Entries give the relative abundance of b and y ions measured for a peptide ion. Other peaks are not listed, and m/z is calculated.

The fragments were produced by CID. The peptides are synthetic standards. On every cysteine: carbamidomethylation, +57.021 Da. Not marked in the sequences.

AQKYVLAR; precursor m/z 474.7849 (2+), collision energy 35
175.119 10 y1+
200.103 21 b2+
246.156 6 y2+
311.190 5 y5++
328.198 6 b3+
352.211 3 b6++
359.240 14 y3+
375.237 49 y6++
387.729 1 b7++
439.266 8 y7++
458.309 41 y4+
491.261 14 b4+
590.330 5 b5+
621.372 100 y5+
703.414 3 b6+
749.467 60 y6+
774.451 4 b7+

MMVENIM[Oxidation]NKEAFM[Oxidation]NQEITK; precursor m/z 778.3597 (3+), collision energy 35
248.160 3 y2+
263.088 6 b2+
361.245 3 y3+
362.157 8 b3+
366.698 2 y6++
440.216 2 y7++
490.287 5 y4+
491.199 8 b4+
513.750 7 y8++
549.268 6 y9++
554.253 2 b9++
605.242 6 b5+
613.790 7 y10++
618.346 12 y5+
654.293 13 b11++
677.837 6 y11++
718.326 9 b6+
727.827 11 b12++
732.389 29 y6+
734.859 26 y12++
801.345 5 b13++
808.376 30 y13++
858.367 4 b14++
865.362 18 b7+
879.424 15 y7+
922.396 34 b15++
979.405 4 b8+
986.917 66 b16++
1026.492 17 y8+
1035.995 100 y17++
1043.459 22 b17++
1093.983 11 b18++
1097.530 6 y9+
1101.516 16 y18++
1107.500 2 b9+
1226.572 2 y10+
1236.542 4 b10+
1307.579 7 b11+
1454.648 2 b12+

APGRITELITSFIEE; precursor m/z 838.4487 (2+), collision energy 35
277.103 4 y2+
382.220 2 b4+
390.187 9 y3+
495.304 3 b5+
526.809 2 b10++
537.255 8 y4+
570.325 2 b11++
596.352 5 b6+
624.288 7 y5+
643.859 27 b12++
700.401 27 b13++
725.335 52 y6+
725.893 15 y12++
754.404 1 y13++
764.922 47 b14++
802.930 3 y14++
951.503 100 y8+
1052.610 31 b10+
1080.546 3 y9+
1139.642 21 b11+
1181.594 1 y10+
1286.710 32 b12+
1399.794 26 b13+

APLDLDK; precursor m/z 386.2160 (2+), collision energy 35
147.113 2 y1+
169.097 7 b2+
282.181 2 b3+
302.171 4 y5++
350.697 100 y6++
375.224 5 y3+
397.208 2 b4+
490.251 8 y4+
603.335 29 y5+
625.319 4 b6+
700.388 6 y6+

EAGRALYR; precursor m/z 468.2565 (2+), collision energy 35
175.119 25 y1+
201.087 3 b2+
243.127 1 b5++
258.108 2 b3+
299.669 1 b6++
338.182 23 y2+
339.706 5 y5++
368.217 9 y6++
381.201 2 b7++
403.735 100 y7++
414.210 9 b4+
451.266 52 y3+
485.247 2 b5+
522.303 32 y4+
598.331 9 b6+
735.426 2 y6+
761.394 25 b7+

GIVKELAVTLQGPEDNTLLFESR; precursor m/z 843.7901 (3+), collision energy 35
262.151 8 y2+
391.194 23 y3+
456.282 5 b9++
490.264 3 y8++
512.824 8 b10++
538.262 59 y4+
576.853 5 b11++
605.364 15 b12++
612.299 3 y10++
640.403 18 b6+
651.346 51 y5+
660.825 56 y11++
689.336 77 y12++
711.440 18 b7+
753.365 90 y13++
764.430 21 y6+
775.925 13 b15++
809.907 18 y14++
810.508 100 b8+
832.946 15 b16++
860.431 46 y15++
865.478 8 y7+
883.470 21 b17++
909.965 5 y16++
911.556 23 b9+
940.012 36 b18++
945.484 18 y17++
979.521 13 y8+
996.554 44 b19++
1002.026 5 y18++
1024.640 23 b10+
1066.547 5 y19++
1070.088 28 b20++
1094.548 15 y9+
1130.595 5 y20++
1134.610 31 b21++
1152.699 44 b11+
1178.126 10 b22++
1180.129 5 y21++
1209.720 23 b12+
1320.643 23 y11+
1377.664 33 y12+
1505.723 5 y13+

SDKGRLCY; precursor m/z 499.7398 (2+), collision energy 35
182.081 4 y1+
203.066 4 b2+
329.188 2 b6++
342.112 8 y2+
398.710 100 y6++
409.203 34 b7++
455.196 7 y3+
456.224 18 y7++
544.284 6 b5+
611.297 4 y4+
657.368 8 b6+
668.318 71 y5+
796.413 12 y6+
817.398 2 b7+

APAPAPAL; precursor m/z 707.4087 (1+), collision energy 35
240.134 7 b3+
300.192 66 y3+
337.187 16 b4+
371.229 4 y4+
408.224 46 b5+
468.282 100 y5+
505.277 3 b6+
539.319 19 y6+
576.314 23 b7+
636.372 6 y7+

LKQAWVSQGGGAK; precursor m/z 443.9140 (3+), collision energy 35
147.113 1 y1+
185.626 2 b3++
242.186 8 b2+
259.140 5 y6++
275.171 3 y3+
302.656 28 y7++
314.184 22 b5++
332.193 6 y4+
352.190 25 y8++
363.719 46 b6++
370.245 4 b3+
389.214 41 y5+
407.235 21 b7++
471.264 14 b8++
480.749 3 y10++
499.775 3 b9++
517.273 27 y6+
528.285 27 b10++
544.778 12 y11++
556.796 2 b11++
592.315 4 b12++
604.305 100 y7+
608.825 5 y12++
627.361 23 b5+
703.373 19 y8+
726.430 20 b6+
813.462 3 b7+

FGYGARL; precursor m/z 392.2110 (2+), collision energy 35
132.102 5 y1+
205.097 53 b2+
288.203 5 y2+
290.166 31 y5++
318.677 3 y6++
326.664 9 b6++
359.240 12 y3+
368.160 30 b3+
416.262 89 y4+
425.182 4 b4+
496.219 3 b5+
579.325 100 y5+
636.346 39 y6+
652.320 5 b6+

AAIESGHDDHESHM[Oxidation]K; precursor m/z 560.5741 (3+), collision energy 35
256.166 4 b3+
294.148 3 y2+
385.208 4 b4+
391.177 1 b8++
392.674 20 y6++
431.207 3 y3+
450.187 19 y7++
472.240 3 b5+
507.701 30 y8++
517.220 12 b10++
518.239 12 y4+
529.262 4 b6+
576.230 4 y9++
581.742 8 b11++
604.741 23 y10++
625.258 1 b12++
647.282 4 y5+
648.257 84 y11++
666.321 1 b7+
693.787 7 b13++
712.778 97 y12++
767.305 11 b14++
769.320 100 y13++
781.348 9 b8+
784.341 3 y6+
804.839 8 y14++
896.374 7 b9+

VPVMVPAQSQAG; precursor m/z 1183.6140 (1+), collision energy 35
427.237 3 b4+
526.306 7 b5+
623.359 1 b6+
658.315 100 y7+
694.396 3 b7+
757.384 11 y8+
822.454 18 b8+
888.424 7 y9+
909.486 5 b9+
1037.545 19 b10+
1084.546 3 y11+
1108.582 35 b11+

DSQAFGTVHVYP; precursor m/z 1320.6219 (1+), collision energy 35
402.162 1 b4+
515.261 12 y4+
549.230 2 b5+
614.330 4 y5+
707.299 4 b7+
772.399 4 y7+
806.368 5 b8+
919.467 2 y8+
943.427 55 b9+
990.504 2 y9+
1042.495 100 b10+
1118.563 2 y10+
1205.559 59 b11+

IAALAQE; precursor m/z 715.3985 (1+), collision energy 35
256.166 16 b3+
276.119 16 y2+
347.156 20 y3+
369.250 16 b4+
440.287 53 b5+
460.240 19 y4+
531.277 30 y5+
568.345 100 b6+
602.314 3 y6+